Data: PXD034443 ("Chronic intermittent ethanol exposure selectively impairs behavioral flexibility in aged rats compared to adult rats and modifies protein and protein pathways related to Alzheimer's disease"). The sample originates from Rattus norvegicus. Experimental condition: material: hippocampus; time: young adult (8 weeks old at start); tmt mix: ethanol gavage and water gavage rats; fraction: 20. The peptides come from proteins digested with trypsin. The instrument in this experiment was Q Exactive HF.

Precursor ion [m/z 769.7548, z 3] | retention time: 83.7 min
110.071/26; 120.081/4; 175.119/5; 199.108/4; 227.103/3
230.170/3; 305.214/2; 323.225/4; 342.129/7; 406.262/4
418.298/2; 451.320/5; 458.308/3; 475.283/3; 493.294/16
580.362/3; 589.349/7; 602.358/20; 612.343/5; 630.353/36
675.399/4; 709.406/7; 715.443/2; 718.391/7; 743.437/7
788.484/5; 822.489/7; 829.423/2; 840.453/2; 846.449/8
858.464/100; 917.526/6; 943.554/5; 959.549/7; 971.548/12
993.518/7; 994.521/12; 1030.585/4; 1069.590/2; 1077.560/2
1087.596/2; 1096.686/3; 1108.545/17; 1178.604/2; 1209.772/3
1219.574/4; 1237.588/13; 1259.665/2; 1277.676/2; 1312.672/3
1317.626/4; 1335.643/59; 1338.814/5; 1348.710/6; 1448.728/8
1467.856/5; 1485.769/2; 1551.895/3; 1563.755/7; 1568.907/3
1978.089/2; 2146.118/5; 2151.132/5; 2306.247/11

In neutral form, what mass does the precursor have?
The expression (m/z − 1.00728) × 3 evaluates to 2306.243 Da.

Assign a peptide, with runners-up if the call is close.
[TMTpro]-IQELEC[Carbamidomethyl]TVAHLEEK[TMTpro], probability 0.99

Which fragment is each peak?
451.320 = y1 | 580.362 = y2 | 709.406 = y3 | 822.489 = y4 | 959.549 = y5 | 1030.585 = y6 | 418.298 = b1 | 675.399 = b3 | 788.484 = b4 | 917.526 = b5 | 1077.560 = b6 | 1178.604 = b7 | 1277.676 = b8 | 1348.710 = b9 | 1485.769 = b10 | 1259.665 = b8-H2O | 110.071 = imm. H | 305.214 = intact tag

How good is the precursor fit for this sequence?
Calculated m/z 769.7552 implies an error of -0.5 ppm.

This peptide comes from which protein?
KN motif and ankyrin repeat domains 4 (Kank4, D4A6X3), residues 397 to 410.